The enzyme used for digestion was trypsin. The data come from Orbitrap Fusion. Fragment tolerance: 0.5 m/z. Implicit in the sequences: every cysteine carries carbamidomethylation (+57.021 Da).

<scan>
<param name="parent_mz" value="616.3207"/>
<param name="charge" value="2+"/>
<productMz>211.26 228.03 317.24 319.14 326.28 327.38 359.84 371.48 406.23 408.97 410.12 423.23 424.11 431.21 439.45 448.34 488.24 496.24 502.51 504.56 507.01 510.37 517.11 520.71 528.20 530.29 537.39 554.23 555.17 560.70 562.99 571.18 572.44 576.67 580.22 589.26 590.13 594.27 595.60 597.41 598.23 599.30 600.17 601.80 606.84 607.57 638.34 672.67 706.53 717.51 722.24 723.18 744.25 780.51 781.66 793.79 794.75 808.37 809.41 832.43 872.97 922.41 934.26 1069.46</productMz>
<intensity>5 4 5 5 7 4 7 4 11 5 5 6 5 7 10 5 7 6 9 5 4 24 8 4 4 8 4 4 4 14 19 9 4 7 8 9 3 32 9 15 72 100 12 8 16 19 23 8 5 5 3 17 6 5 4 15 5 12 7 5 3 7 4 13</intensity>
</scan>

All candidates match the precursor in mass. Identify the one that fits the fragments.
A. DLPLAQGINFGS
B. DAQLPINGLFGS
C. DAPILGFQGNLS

Option: A; peptide: DLPLAQGINFGS. Matched b and y ions stand at 12 for A, 6 for B and 2 for C.

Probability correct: 99%
Ion assignments: b3 at 326.28 | y4-H2O at 406.23 | b4 at 439.45 | b5 at 510.37 | y5 at 537.39 | y6 at 594.27 | p-H2O++ at 607.57 | b6 at 638.34 | y7 at 722.24 | b8 at 808.37 | b8 isotope at 809.41 | b9 at 922.41 | b10 at 1069.46